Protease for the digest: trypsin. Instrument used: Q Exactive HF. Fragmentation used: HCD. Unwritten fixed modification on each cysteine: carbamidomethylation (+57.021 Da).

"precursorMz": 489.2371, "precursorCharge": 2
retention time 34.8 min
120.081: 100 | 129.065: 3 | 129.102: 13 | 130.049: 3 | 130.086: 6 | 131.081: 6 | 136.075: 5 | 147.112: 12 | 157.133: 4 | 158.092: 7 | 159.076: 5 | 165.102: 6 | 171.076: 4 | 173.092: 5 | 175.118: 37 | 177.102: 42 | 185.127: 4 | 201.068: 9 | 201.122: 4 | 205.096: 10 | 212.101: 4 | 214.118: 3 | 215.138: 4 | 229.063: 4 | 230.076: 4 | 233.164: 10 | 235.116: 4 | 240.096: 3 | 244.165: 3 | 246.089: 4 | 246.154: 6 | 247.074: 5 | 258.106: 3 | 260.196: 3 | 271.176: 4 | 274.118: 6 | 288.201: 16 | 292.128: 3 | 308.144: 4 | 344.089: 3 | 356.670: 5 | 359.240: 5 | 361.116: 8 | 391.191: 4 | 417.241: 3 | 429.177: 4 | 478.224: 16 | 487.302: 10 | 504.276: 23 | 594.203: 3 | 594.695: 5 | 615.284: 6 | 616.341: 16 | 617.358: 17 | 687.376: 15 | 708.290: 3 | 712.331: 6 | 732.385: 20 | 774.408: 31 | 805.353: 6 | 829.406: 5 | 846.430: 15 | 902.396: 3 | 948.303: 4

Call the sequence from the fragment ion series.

For precursor m/z 489.2371 and charge 2+: neutral mass 976.460 Da.

The y ions, taken from the C-terminus, build up from water plus a proton (19.018):
y1 175.118: +156.100 = R
y2 288.201: +113.083 = L/I
y3 417.241: +129.040 = E
y4 504.276: +87.035 = S
y5 617.358: +113.082 = L/I
y6 732.385: +115.027 = D
y7 846.430: +114.045 = N
The whole peptide (MH+) lies 131.04 above the last y ion, matching M

b ladder from the N-terminus, baseline proton = 1.007:
b2 246.089: +245.082 = a gap that fits M + N (order open)
b3 361.116: +115.027 = D

For the matched peptide, MNDLSEIR, the calculated mass is 976.465 Da. These steps cannot tell L from I.

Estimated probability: 0.99
Annotation: 158.09 y1-NH3+ | 175.12 y1+ | 229.06 b2-NH3+ | 246.09 b2+ | 271.18 y2-NH3+ | 288.20 y2+ | 344.09 b3-NH3+ | 361.12 b3+ | 417.24 y3+ | 504.28 y4+ | 617.36 y5+ | 732.39 y6+ | 829.41 y7-NH3+ | 846.43 y7+